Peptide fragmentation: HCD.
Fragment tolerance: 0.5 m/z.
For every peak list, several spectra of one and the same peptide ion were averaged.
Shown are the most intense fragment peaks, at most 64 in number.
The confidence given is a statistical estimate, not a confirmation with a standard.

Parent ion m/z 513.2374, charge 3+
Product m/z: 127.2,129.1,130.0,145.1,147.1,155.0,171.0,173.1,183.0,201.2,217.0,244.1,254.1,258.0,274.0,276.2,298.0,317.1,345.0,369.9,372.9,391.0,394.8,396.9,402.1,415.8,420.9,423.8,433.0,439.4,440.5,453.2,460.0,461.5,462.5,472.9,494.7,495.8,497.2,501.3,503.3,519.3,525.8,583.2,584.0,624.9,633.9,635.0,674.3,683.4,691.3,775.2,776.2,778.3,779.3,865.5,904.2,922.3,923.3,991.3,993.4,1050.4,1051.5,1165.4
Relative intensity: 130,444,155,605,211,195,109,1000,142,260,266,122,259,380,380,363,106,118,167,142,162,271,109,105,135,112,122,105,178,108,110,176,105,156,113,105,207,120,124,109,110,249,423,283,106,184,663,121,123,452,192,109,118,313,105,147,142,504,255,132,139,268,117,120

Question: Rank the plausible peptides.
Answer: ATVTDGAGSSGDKDEK
P(correct): 99%

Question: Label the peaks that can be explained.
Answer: y1-H2O+ = 129.1; a2+ = 145.1; y1+ = 147.1; b2-H2O+ = 155.0; b2+ = 173.1; a3+ = 244.1; b3-H2O+ = 254.1; y2+ = 276.2; y3+ = 391.0; y8++ = 433.0; y10++ = 497.2; y4+ = 519.3; y11++ = 525.8; y12++ = 583.2; y13-H2O++ = 624.9; y13++ = 633.9; y14-H2O++ or y6-NH3+ = 674.3; y14++ = 683.4; y6+ = 691.3; y7+ = 778.3; y7+ isotope = 779.3; y8+ = 865.5; b11+ = 904.2; y9+ = 922.3; y9+ isotope = 923.3; y10+ = 993.4; y11+ = 1050.4; y11+ isotope = 1051.5; y12+ = 1165.4

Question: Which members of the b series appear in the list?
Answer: b2 and b11.

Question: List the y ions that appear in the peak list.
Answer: y1, y2, y3, y4, y6, y7, y8, y9, y10, y11, y12, y13 and y14.

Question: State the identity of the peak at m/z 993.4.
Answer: At m/z 993.4: y10+, corresponding to the last 10 residues (AGSSGDKDEK), charge 1+.